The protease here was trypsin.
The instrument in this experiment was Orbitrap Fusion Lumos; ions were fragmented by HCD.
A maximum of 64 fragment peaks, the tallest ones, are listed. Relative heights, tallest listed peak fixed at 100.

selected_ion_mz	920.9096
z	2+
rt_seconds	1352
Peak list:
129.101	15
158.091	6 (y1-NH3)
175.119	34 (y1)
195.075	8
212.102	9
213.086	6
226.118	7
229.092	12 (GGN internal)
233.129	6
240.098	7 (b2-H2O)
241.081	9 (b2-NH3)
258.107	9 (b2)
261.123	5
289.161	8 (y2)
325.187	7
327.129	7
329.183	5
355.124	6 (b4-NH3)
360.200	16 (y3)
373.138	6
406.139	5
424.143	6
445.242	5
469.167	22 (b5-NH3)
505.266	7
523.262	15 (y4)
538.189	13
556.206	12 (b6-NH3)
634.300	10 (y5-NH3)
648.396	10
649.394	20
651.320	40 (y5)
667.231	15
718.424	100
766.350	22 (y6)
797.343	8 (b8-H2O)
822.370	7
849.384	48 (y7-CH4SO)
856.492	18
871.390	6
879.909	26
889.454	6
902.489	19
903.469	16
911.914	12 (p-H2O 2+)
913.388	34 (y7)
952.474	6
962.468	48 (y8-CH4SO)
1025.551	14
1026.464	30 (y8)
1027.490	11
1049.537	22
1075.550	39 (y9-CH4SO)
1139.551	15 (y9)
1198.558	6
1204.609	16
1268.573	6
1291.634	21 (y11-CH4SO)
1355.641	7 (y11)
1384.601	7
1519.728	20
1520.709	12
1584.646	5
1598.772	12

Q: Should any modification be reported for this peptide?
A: Yes. Modification(s): oxidation on M10.

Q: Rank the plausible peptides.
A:
- QEGGNSELIM(+15.99)DQYANR | 99%

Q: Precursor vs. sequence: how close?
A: The error is -0.6 ppm, given a calculated m/z of 920.9101.

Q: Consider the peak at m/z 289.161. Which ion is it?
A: That's y2 at m/z 289.161, in other words the last 2 residues (NR), charge 1+.

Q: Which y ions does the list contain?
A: y1, y2, y3, y4, y5, y6, y7, y8, y9 and y11.